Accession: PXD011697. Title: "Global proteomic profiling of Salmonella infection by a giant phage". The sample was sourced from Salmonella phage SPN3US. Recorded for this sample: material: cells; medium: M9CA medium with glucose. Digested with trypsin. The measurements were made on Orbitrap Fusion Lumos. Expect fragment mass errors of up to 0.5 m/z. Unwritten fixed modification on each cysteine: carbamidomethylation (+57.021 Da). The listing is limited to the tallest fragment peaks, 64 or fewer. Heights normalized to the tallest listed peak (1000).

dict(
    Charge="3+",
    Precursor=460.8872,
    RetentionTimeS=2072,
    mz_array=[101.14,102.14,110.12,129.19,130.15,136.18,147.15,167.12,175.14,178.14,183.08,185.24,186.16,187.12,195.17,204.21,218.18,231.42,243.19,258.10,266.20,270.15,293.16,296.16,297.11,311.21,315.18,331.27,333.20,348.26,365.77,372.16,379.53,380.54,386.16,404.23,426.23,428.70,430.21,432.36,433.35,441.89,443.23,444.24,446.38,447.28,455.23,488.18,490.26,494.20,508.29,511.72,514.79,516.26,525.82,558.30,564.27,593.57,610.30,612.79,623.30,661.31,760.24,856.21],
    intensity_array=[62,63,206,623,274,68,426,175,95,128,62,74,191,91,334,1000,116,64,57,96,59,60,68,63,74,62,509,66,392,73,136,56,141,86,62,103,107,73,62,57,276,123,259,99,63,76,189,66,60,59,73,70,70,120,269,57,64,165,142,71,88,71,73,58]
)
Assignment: GHASHMHYELAK
Match confidence: firm, 99%
Mods: none
Calculated monoisotopic mass: 1379.6405 Da
Measured neutral mass: 1379.640 Da
Order not fixed by the main ion series: G1-H2, Y8-E9
Ions assigned:
110.12 Imm-H
129.19 y1-18
136.18 Imm-Y
147.15 y1
167.12 a2
195.17 b2
218.18 y2
266.20 b3
311.21 b6^2
331.27 y3
379.53 b7^2
443.23 y4-17
444.24 y4-17 iso1
446.38 y7^2
455.23 prec-18^3
490.26 b5
514.79 y8^2
525.82 b9^2
558.30 y9^2
623.30 y5